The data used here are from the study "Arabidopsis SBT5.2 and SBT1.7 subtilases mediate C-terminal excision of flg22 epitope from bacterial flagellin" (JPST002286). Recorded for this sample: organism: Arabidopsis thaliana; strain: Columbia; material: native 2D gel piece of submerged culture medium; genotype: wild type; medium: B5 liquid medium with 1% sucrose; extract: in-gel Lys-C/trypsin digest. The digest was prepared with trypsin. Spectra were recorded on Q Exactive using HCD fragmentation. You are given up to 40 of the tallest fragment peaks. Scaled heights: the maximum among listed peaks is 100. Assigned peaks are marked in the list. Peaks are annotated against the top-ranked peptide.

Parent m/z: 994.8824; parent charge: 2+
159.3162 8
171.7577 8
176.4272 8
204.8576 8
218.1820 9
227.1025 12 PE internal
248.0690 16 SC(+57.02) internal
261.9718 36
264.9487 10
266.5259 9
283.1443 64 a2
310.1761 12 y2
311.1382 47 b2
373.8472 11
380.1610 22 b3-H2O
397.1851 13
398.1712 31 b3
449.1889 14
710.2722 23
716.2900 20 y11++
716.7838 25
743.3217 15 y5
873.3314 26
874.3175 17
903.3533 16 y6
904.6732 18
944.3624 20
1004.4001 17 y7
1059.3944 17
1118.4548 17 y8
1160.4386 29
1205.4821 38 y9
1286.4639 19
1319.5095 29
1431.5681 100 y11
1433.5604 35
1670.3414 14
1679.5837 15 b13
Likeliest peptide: YFSC(+57.02)PESNTC(+57.02)C(+57.02)C(+57.02)LYK
Match confidence: confident, 99%
Lower-ranked matches: none
PTMs: carbamidomethylation on C4, carbamidomethylation on C10, carbamidomethylation on C11 and carbamidomethylation on C12
Error: -3.5 ppm
Backbone bonds with an ion: 9 of 14